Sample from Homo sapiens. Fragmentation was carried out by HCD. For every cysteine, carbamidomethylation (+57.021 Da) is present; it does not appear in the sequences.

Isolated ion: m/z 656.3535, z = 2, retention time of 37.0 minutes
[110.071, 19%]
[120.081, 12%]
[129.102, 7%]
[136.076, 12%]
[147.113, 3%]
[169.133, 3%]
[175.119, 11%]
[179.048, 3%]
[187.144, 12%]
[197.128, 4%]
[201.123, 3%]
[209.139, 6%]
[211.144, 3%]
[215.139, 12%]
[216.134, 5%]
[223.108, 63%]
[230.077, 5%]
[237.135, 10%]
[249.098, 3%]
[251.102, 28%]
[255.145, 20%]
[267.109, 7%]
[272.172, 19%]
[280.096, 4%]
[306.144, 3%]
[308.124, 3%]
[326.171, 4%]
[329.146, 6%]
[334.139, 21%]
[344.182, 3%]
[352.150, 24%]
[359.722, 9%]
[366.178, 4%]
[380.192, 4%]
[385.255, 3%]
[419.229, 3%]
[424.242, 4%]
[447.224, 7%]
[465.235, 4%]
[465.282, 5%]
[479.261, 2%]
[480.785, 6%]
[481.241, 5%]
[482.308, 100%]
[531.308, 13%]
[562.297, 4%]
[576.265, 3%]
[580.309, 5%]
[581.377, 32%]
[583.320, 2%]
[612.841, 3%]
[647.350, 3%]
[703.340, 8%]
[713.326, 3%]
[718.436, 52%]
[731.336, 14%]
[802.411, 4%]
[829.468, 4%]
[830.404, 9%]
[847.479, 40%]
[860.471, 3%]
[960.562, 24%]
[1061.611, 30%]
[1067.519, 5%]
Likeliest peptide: SYTLQ[Deamidated]HVPIPR
Confidence in the match: 0.99
Elemental formula: C60H94N16O17
Precursor mass error: -4.4 ppm
Explained intensity: 89%
Protein's organism: Homo sapiens
Neutral mass: 1310.692 Da
Residues the ladder does not order: none
Peak annotations:
[110.071, 19%] Imm-H
[120.081, 12%] unassigned
[129.102, 7%] unassigned
[136.076, 12%] Imm-Y
[147.113, 3%] unassigned
[169.133, 3%] internal VP-CO
[175.119, 11%] y1
[179.048, 3%] unassigned
[187.144, 12%] internal TL-CO
[197.128, 4%] internal VP
[201.123, 3%] unassigned
[209.139, 6%] internal HV-CO
[211.144, 3%] internal PI
[215.139, 12%] internal TL
[216.134, 5%] unassigned
[223.108, 63%] a2
[230.077, 5%] unassigned
[237.135, 10%] internal HV
[249.098, 3%] unassigned
[251.102, 28%] b2
[255.145, 20%] y2-NH3
[267.109, 7%] internal Q[Deamidated]H
[272.172, 19%] y2
[280.096, 4%] unassigned
[306.144, 3%] unassigned
[308.124, 3%] unassigned
[326.171, 4%] internal TLQ[Deamidated]-H2O
[329.146, 6%] unassigned
[334.139, 21%] b3-H2O
[344.182, 3%] internal TLQ[Deamidated]
[352.150, 24%] b3
[359.722, 9%] y6++
[366.178, 4%] internal Q[Deamidated]HV
[380.192, 4%] internal LQ[Deamidated]H
[385.255, 3%] y3
[419.229, 3%] unassigned
[424.242, 4%] y7++
[447.224, 7%] b4-H2O
[465.235, 4%] b4
[465.282, 5%] y4-NH3
[479.261, 2%] internal LQ[Deamidated]HV
[480.785, 6%] y8++
[481.241, 5%] internal TLQ[Deamidated]H
[482.308, 100%] y4
[531.308, 13%] y9++
[562.297, 4%] unassigned
[576.265, 3%] b5-H2O
[580.309, 5%] unassigned
[581.377, 32%] y5
[583.320, 2%] unassigned
[612.841, 3%] y10++
[647.350, 3%] prec-H2O++
[703.340, 8%] a6
[713.326, 3%] b6-H2O
[718.436, 52%] y6
[731.336, 14%] b6
[802.411, 4%] a7
[829.468, 4%] unassigned
[830.404, 9%] b7
[847.479, 40%] y7
[860.471, 3%] unassigned
[960.562, 24%] y8
[1061.611, 30%] y9
[1067.519, 5%] unassigned